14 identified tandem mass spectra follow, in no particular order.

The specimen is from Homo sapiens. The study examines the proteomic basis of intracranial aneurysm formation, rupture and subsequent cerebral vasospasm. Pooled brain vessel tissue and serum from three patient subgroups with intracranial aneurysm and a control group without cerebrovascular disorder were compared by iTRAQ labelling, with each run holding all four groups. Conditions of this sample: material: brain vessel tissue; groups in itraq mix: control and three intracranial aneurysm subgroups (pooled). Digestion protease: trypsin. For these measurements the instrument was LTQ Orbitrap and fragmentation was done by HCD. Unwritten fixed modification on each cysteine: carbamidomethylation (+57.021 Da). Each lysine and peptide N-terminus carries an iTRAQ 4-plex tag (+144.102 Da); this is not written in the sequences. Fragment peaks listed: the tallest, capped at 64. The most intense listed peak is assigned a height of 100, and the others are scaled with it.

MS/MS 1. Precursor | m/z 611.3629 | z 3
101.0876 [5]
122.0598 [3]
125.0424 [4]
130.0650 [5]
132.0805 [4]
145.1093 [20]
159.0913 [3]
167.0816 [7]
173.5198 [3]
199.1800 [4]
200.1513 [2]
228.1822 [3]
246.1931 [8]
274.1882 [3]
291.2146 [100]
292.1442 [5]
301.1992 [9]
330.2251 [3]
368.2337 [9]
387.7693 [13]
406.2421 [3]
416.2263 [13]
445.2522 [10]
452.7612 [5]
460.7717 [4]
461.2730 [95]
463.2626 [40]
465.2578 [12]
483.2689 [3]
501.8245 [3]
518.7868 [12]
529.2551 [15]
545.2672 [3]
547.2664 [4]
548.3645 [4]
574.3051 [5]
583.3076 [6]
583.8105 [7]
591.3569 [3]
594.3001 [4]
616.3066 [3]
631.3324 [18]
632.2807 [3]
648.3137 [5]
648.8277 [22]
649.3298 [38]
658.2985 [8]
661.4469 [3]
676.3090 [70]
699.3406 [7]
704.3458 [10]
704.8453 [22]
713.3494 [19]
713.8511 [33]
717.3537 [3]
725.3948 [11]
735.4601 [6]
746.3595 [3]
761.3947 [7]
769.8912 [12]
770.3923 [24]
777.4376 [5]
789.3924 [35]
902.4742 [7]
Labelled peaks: {"548.3645": "y3 +TKR", "661.4469": "y4 +L", "387.7693": "y5++ +I", "501.8245": "y7++ +ID", "301.1992": "b2 +GV", "416.2263": "b3 +D", "545.2672": "b4 +E", "616.3066": "b5 +A", "717.3537": "b6 +T", "699.3406": "b6-H2O", "145.1093": "cleaved tag"}
Call: GVDEATIIDILTKR
Confidence in the match: 90%
Molecular formula: C75[13C]6H142N20[15N]2O25; Precursor error: +0.6 ppm; Residues the ladder does not order: G1-V2, I8-D9, T12-R14

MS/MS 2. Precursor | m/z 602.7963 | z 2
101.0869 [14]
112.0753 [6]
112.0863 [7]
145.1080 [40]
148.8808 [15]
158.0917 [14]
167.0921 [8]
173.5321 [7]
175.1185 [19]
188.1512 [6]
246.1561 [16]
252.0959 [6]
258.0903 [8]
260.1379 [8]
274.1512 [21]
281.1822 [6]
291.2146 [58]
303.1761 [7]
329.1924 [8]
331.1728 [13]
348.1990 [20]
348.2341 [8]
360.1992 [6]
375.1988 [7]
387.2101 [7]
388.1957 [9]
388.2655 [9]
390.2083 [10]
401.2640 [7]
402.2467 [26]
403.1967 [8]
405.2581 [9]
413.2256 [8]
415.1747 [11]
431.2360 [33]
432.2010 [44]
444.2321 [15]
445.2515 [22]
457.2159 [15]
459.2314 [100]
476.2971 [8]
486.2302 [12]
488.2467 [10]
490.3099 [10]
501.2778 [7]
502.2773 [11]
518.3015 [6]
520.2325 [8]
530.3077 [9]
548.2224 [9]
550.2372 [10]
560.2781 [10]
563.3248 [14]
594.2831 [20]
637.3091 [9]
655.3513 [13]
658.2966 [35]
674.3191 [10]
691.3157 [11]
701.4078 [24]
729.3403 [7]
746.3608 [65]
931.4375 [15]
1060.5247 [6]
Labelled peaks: {"175.1185": "y1 +R", "303.1761": "y2 +Q", "390.2083": "y3 +S", "550.2372": "y4 +C", "746.3608": "y6 +PV", "931.4375": "y8 +GQ", "274.1512": "b1 +E", "331.1728": "b2 +G", "459.2314": "b3 +Q", "655.3513": "b5 +PV", "158.0917": "y1-NH3", "457.2159": "y8-H2O++", "246.1561": "a1", "431.2360": "a3", "594.2831": "p-NH3++", "112.0863": "R-NH3 immonium", "145.1080": "cleaved tag"}
Call: EGQPVCSQR
Confidence in the match: 99%
Molecular formula: C45[13C]3H81N16[15N]O17S; Precursor error: -0.6 ppm; Residues the ladder does not order: P4-V5

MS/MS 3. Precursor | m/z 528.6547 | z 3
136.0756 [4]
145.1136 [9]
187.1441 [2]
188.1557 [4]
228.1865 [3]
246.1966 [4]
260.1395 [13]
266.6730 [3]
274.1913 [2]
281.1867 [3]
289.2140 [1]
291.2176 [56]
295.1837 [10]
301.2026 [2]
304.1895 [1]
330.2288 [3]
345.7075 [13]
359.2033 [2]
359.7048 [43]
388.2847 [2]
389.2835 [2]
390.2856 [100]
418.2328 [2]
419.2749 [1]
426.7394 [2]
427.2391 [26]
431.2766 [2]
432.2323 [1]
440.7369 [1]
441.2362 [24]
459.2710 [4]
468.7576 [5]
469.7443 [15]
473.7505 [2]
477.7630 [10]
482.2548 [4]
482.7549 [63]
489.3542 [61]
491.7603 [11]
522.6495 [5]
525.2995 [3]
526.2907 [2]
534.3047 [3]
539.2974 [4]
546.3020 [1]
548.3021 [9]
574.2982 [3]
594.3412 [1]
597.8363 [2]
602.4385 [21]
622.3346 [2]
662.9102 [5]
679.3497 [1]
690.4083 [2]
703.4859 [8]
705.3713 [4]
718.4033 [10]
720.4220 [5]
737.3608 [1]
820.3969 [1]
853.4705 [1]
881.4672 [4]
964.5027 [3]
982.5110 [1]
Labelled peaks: {"291.2176": "y1 +K", "390.2856": "y2 +V", "489.3542": "y3 +V", "602.4385": "y4 +L", "703.4859": "y5 +T", "662.9102": "y9++", "260.1395": "b1 +D", "266.6730": "b2++ +K", "295.1837": "b3++ +G", "718.4033": "b4 +E", "359.7048": "b4++", "881.4672": "b5 +Y", "441.2362": "b5++", "982.5110": "b6 +T", "491.7603": "b6++", "548.3021": "b7++ +L", "597.8363": "b8++ +V", "274.1913": "y1-NH3", "432.2323": "b5-H2O++", "964.5027": "b6-H2O", "482.7549": "b6-H2O++", "539.2974": "b7-H2O++", "690.4083": "a4", "853.4705": "a5", "522.6495": "p-H2O+++", "330.2288": "int(KG)", "459.2710": "int(KGE)", "622.3346": "int(KGEY)", "136.0756": "Y immonium"}
Call: DKGEYTLVVK
Confidence in the match: 99%
Molecular formula: C64[13C]9H122N15[15N]3O20; Precursor error: +8.0 ppm; Residues the ladder does not order: none

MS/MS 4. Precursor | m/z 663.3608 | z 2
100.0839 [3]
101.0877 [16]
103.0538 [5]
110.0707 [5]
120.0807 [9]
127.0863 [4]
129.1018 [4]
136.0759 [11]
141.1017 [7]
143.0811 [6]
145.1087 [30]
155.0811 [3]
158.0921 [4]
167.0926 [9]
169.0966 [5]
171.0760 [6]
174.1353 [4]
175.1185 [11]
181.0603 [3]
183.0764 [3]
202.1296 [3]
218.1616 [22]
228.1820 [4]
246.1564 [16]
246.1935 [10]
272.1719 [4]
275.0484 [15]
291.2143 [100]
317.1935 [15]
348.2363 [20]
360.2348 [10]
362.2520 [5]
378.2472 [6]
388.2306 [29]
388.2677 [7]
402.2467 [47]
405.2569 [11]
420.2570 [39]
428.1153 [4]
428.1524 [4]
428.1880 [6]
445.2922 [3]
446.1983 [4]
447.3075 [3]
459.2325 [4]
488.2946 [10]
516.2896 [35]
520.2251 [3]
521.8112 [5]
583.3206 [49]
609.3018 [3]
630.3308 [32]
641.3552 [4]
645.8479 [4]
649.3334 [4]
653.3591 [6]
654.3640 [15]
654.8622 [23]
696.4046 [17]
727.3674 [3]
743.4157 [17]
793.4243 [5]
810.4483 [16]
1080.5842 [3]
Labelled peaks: {"291.2143": "y1 +K", "420.2570": "y2 +E", "583.3206": "y3 +Y", "696.4046": "y4 +L", "810.4483": "y5 +N", "1080.5842": "y8 +AAQ", "246.1564": "b1 +T", "317.1935": "b2 +A", "388.2306": "b3 +A", "516.2896": "b4 +Q", "630.3308": "b5 +N", "743.4157": "b6 +L", "402.2467": "y2-H2O", "793.4243": "y5-NH3", "218.1616": "a1", "360.2348": "a3", "488.2946": "a4", "654.3640": "p-H2O++", "143.0811": "int(AA)", "136.0759": "Y immonium", "145.1087": "cleaved tag", "654.8622": "p-H2O++ 13C"}
Call: TAAQNLYEK
Confidence in the match: 90%
Molecular formula: C53[13C]6H96N14[15N]2O18; Precursor error: -12.1 ppm; Residues the ladder does not order: none

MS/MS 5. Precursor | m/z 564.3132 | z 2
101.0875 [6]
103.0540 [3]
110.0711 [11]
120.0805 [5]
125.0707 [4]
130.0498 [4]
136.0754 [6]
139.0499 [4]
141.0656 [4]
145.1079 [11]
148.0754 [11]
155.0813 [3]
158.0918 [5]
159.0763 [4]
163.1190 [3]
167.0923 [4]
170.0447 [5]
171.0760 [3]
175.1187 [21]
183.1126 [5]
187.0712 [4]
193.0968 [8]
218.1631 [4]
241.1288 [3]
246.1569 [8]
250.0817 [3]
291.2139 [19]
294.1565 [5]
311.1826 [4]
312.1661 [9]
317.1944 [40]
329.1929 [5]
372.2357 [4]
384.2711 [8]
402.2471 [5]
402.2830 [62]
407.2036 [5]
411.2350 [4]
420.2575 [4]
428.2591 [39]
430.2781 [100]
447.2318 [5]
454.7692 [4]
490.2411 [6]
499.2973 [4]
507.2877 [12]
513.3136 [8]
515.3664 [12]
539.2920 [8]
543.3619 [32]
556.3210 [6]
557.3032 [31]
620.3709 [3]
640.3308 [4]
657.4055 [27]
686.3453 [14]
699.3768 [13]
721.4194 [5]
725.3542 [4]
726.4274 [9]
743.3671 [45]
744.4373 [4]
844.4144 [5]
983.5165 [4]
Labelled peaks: {"291.2139": "y1 +K", "420.2575": "y2 +E", "507.2877": "y3 +S", "620.3709": "y4 +I", "721.4194": "y5 +T", "407.2036": "b2 +FD", "402.2471": "y2-H2O", "490.2411": "b3-H2O", "120.0805": "F immonium", "145.1079": "cleaved tag"}
Call: FDTISEK
Confidence in the match: 90%
Molecular formula: C45[13C]6H82N10[15N]2O16; Precursor error: +0.4 ppm; Residues the ladder does not order: F1-D2

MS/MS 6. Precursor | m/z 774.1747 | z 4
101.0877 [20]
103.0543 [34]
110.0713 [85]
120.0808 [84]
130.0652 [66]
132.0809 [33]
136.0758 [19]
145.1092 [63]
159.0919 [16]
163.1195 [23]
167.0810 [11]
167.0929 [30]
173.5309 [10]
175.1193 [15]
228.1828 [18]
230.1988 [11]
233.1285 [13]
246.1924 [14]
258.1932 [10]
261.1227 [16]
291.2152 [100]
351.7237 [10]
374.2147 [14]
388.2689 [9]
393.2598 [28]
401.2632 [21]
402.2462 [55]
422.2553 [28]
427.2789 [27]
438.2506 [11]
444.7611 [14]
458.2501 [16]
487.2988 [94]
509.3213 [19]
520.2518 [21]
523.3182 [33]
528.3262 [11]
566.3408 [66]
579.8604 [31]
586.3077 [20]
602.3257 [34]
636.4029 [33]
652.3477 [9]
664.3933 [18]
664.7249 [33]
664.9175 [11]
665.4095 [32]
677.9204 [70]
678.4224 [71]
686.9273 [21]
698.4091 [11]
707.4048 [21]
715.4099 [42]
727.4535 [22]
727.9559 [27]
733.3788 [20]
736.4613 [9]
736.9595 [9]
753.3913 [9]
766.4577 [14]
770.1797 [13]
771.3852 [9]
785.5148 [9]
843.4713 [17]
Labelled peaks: {"175.1193": "y1 +R", "374.2147": "y3 +QA", "487.2988": "y4 +I", "602.3257": "y5 +D", "715.4099": "y6 +L", "843.4713": "y7 +Q", "258.1932": "b1 +I", "785.5148": "b5", "393.2598": "b5++", "523.3182": "b7++ +PY", "579.8604": "b8++ +I", "636.4029": "b9++ +L", "686.9273": "b10++ +T", "736.4613": "b11++ +V", "664.3933": "b16+++", "707.4048": "b17+++ +E", "677.9204": "b10-H2O++", "727.4535": "b11-H2O++", "230.1988": "a1", "233.1285": "int(PY-CO)", "261.1227": "int(PY)", "427.2789": "int(PGK)", "520.2518": "int(PGHLD)", "528.3262": "int(TPGK)", "110.0713": "H immonium", "136.0758": "Y immonium", "145.1092": "cleaved tag", "664.7249": "b16+++ 13C", "678.4224": "b10-H2O++ 13C", "727.9559": "b11-H2O++ 13C", "736.9595": "b11++ 13C"}
Call: ITPGKPYILTVPGHLDEMQLDIQAR
Confidence in the match: 99%
Molecular formula: C134[13C]6H229N35[15N]2O39S; Precursor error: -7.7 ppm; Residues the ladder does not order: T2-K5, P6-Y7, P12-D16, Q23-A24

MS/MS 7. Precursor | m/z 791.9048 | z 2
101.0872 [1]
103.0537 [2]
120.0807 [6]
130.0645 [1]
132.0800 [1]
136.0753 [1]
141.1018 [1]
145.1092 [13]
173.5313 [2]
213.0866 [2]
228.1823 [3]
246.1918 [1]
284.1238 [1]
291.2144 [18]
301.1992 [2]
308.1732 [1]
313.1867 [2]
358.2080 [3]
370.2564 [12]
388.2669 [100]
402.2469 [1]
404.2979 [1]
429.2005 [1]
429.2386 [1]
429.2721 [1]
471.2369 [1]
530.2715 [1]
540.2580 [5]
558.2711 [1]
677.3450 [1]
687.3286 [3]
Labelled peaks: {"291.2144": "y1 +K", "388.2669": "y2 +P", "308.1732": "b1 +Y", "471.2369": "b2 +Y", "558.2711": "b3 +S", "370.2564": "y2-H2O", "540.2580": "b3-H2O", "687.3286": "b4-H2O", "530.2715": "a3", "213.0866": "int(DP)", "120.0807": "F immonium", "136.0753": "Y immonium", "145.1092": "cleaved tag"}
Call: YYSFFDLDPK
Confidence in the match: 99%
Molecular formula: C72[13C]6H107N13[15N]2O20; Precursor error: -0.5 ppm; Residues the ladder does not order: F4-D8

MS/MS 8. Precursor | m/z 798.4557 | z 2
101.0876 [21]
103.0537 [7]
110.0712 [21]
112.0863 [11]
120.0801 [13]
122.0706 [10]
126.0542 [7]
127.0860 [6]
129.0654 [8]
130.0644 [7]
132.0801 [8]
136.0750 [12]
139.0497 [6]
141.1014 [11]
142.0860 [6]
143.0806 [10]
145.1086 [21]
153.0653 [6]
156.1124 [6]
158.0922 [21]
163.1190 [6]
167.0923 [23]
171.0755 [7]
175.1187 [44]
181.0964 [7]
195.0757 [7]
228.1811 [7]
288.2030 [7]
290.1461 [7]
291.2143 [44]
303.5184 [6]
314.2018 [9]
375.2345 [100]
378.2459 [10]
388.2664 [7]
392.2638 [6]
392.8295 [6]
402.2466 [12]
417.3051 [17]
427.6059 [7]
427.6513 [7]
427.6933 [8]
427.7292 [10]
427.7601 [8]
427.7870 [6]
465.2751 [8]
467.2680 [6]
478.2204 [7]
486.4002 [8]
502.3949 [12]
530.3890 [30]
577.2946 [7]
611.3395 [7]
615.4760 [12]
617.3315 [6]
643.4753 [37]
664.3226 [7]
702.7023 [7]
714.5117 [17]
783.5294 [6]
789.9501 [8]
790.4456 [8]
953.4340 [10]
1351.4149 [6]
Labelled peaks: {"175.1187": "y1 +R", "288.2030": "y2 +L", "375.2345": "y3 +S", "577.2946": "y5 +SD", "664.3226": "y6 +S", "953.4340": "y9 +ASM", "417.3051": "b1 +K", "530.3890": "b2 +L", "643.4753": "b3 +I", "714.5117": "b4 +A", "611.3395": "b9++", "158.0922": "y1-NH3", "783.5294": "b5-H2O", "502.3949": "a2", "615.4760": "a3", "112.0863": "R-NH3 immonium", "145.1086": "cleaved tag"}
Call: KLIASMSSDSLR
Confidence in the match: 99%
Molecular formula: C62[13C]6H122N18[15N]2O21S; Precursor error: +0.8 ppm; Residues the ladder does not order: S5-M6, S8-D9

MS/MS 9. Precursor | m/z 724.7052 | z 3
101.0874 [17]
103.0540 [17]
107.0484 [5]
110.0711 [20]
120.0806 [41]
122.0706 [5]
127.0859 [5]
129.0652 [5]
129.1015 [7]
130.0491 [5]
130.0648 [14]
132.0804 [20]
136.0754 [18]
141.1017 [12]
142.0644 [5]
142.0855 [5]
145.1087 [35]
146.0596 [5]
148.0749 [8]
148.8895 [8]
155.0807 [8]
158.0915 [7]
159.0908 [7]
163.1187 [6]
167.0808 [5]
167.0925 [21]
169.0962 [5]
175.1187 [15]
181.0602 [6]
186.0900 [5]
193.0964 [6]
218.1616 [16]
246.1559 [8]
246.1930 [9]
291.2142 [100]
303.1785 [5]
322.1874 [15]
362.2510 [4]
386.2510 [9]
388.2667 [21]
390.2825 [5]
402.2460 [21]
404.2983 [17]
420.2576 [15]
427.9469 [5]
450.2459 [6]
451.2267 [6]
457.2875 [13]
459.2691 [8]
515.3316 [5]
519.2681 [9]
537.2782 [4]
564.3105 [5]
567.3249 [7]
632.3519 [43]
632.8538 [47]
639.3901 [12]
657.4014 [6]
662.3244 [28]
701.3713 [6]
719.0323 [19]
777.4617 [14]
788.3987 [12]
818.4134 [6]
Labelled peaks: {"291.2142": "y1 +K", "420.2576": "y2 +E", "567.3249": "y3 +F", "777.4617": "y5 +PL", "632.3519": "y9++", "818.4134": "y13++", "246.1559": "b1 +T", "450.2459": "b3 +FG", "537.2782": "b4 +S", "402.2460": "y2-H2O", "519.2681": "b4-H2O", "218.1616": "a1", "719.0323": "p-NH3+++", "120.0806": "F immonium", "145.1087": "cleaved tag", "632.8538": "y9++ 13C"}
Call: TFGSGEADCGLRPLFEK
Confidence in the match: 99%
Molecular formula: C90[13C]6H150N24[15N]2O29S; Precursor error: +0.6 ppm; Residues the ladder does not order: F2-G3, G5-D8, C9-R12, P13-L14

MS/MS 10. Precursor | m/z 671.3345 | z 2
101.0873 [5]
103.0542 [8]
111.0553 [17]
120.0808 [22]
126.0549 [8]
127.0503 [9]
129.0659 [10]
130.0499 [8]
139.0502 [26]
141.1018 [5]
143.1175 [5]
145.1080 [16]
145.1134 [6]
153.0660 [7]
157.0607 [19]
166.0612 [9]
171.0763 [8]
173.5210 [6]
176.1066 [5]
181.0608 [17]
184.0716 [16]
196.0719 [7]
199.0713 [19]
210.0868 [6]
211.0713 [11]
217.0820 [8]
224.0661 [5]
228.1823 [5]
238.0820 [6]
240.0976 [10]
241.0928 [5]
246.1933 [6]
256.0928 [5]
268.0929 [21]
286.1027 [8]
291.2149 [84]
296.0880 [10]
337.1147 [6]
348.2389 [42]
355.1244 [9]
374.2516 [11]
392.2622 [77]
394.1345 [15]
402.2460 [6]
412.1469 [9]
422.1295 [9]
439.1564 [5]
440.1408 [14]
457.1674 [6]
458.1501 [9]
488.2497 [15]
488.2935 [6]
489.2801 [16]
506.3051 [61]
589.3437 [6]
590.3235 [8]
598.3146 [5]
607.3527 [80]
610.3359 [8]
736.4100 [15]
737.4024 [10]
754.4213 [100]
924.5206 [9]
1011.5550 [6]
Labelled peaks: {"291.2149": "y1 +K", "348.2389": "y2 +G", "610.3359": "y4 +FD", "488.2497": "b3 +EVD", "120.0808": "F immonium", "145.1080": "cleaved tag"}
Call: EVDEDFDGK
Confidence in the match: 90%
Molecular formula: C52[13C]6H88N12[15N]2O22; Precursor error: +15.3 ppm; Residues the ladder does not order: E1-D3, E4-D5, F6-D7

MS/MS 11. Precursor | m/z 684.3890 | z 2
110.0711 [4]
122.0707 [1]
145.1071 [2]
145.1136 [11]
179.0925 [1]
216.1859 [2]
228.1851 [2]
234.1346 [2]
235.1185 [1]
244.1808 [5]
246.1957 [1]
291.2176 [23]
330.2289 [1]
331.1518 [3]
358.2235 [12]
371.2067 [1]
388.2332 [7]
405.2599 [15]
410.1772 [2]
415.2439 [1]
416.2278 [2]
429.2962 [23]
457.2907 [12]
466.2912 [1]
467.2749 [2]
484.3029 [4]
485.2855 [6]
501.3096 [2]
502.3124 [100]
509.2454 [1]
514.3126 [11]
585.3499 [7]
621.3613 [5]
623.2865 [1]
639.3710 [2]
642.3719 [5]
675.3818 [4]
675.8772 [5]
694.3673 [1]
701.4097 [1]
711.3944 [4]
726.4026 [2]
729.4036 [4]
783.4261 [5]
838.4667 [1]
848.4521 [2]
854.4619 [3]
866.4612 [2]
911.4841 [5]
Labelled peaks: {"291.2176": "y1 +K", "405.2599": "y2 +N", "502.3124": "y3 +P", "639.3710": "y4 +H", "726.4026": "y5 +S", "783.4261": "y6 +G", "854.4619": "y7 +A", "911.4841": "y8 +G", "244.1808": "b1 +V", "358.2235": "b2 +N", "457.2907": "b3 +V", "514.3126": "b4 +G", "585.3499": "b5 +A", "642.3719": "b6 +G", "729.4036": "b7 +S", "866.4612": "b8 +H", "388.2332": "y2-NH3", "484.3029": "y3-H2O", "485.2855": "y3-NH3", "621.3613": "y4-H2O", "711.3944": "b7-H2O", "848.4521": "b8-H2O", "216.1859": "a1", "330.2289": "a2", "429.2962": "a3", "701.4097": "a7", "838.4667": "a8", "675.3818": "p-H2O++", "675.8772": "p-NH3++", "235.1185": "int(HP)", "110.0711": "H immonium"}
Call: VNVGAGSHPNK
Confidence in the match: 99%
Molecular formula: C53[13C]6H98N18[15N]2O17; Precursor error: +5.4 ppm; Residues the ladder does not order: none

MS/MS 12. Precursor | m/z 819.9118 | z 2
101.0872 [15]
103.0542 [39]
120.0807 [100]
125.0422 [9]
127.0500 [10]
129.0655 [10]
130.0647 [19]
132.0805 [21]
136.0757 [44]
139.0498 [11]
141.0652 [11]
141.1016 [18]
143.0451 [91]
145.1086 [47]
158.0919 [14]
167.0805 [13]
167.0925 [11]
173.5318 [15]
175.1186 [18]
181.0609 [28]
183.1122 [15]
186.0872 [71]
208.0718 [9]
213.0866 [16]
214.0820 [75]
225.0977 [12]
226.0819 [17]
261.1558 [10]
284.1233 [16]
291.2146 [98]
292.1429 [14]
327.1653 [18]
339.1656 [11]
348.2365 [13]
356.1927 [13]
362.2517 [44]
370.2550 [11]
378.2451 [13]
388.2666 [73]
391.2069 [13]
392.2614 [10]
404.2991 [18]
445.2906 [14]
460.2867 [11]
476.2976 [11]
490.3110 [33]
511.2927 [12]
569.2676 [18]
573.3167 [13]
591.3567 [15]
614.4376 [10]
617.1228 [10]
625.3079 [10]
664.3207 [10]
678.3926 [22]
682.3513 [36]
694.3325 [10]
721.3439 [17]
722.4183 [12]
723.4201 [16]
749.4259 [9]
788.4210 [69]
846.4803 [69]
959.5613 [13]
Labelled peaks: {"175.1186": "y1 +R", "460.2867": "y4 +TAI", "722.4183": "y6 +YV", "292.1429": "b1 +M[Oxidation]", "625.3079": "b4 +YLG", "158.0919": "y1-NH3", "391.2069": "b2-CH4SO", "136.0757": "Y immonium", "145.1086": "cleaved tag"}
Call: M[Oxidation]YLGYEYVTAIR
Confidence in the match: 90%
Molecular formula: C73[13C]3H115N16[15N]O21S; Precursor error: -9.4 ppm; Residues the ladder does not order: Y2-G4, Y5-E6, Y7-V8, T9-I11

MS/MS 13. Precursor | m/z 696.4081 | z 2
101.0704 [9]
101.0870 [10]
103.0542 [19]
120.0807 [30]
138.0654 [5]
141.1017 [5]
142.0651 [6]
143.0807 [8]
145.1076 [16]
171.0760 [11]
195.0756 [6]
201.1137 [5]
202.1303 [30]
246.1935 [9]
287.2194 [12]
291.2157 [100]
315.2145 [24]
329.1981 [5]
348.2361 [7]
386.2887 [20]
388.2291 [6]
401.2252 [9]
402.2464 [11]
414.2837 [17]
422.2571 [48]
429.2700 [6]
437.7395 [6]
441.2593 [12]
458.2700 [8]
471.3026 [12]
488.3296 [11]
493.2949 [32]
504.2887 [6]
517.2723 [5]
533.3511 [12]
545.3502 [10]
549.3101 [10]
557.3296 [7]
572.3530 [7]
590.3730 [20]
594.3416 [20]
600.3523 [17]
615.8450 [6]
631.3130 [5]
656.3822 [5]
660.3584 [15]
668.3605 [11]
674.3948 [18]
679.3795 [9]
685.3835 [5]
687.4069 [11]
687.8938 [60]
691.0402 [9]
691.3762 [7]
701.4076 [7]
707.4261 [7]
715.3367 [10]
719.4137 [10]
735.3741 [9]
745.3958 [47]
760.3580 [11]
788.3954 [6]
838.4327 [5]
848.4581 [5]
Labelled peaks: {"291.2157": "y1 +K", "422.2571": "y2 +M", "493.2949": "y3 +A", "594.3416": "y4 +T", "707.4261": "y5 +L", "429.2700": "b2 +RQ", "557.3296": "b3 +Q", "685.3835": "b4 +Q", "668.3605": "b4-NH3", "441.2593": "b6-H2O++", "687.4069": "p-H2O++", "687.8938": "p-NH3++", "101.0704": "Q immonium"}
Call: RQQQLTAMK
Confidence in the match: 99%
Molecular formula: C53[13C]6H106N18[15N]2O16S; Precursor error: +4.2 ppm; Residues the ladder does not order: R1-Q2

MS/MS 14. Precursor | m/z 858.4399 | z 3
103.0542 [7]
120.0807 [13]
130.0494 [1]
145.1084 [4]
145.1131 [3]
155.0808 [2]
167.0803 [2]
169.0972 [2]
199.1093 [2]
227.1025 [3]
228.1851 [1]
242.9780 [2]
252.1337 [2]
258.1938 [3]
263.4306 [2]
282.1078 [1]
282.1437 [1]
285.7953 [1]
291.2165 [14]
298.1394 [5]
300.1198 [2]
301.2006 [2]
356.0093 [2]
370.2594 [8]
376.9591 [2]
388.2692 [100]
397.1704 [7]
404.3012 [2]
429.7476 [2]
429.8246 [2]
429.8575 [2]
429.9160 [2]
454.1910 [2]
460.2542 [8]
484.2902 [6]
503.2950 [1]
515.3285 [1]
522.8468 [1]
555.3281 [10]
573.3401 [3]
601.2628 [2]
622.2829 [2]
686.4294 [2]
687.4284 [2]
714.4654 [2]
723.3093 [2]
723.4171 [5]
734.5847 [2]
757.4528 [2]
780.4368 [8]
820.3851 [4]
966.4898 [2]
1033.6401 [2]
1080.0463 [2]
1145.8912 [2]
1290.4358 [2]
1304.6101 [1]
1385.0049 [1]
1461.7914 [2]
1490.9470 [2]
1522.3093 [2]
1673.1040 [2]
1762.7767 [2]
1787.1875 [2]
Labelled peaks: {"291.2165": "y1 +K", "388.2692": "y2 +P", "503.2950": "y3 +D", "820.3851": "y6 +SDD", "258.1938": "b1 +I", "484.2902": "b3 +PE", "555.3281": "b4 +A", "723.4171": "b6 +PA", "780.4368": "b7 +G", "370.2594": "y2-H2O", "155.0808": "int(GP)", "169.0972": "int(AP)", "199.1093": "int(PE-CO)", "227.1025": "int(PE)", "252.1337": "int(GPP)", "282.1078": "int(PSD-H2O)", "282.1437": "int(PPS)", "298.1394": "int(PEA)", "300.1198": "int(PSD)", "397.1704": "int(PPSD)", "601.2628": "int(PPSDFG)", "120.0807": "F immonium", "145.1084": "cleaved tag"}
Call: IPEAPAGPPSDFGLFLSDDDPK
Confidence in the match: 90%
Molecular formula: C112[13C]6H177N25[15N]2O37; Precursor error: +1.5 ppm; Residues the ladder does not order: P2-E3, P5-A6, P8-L16, S17-D19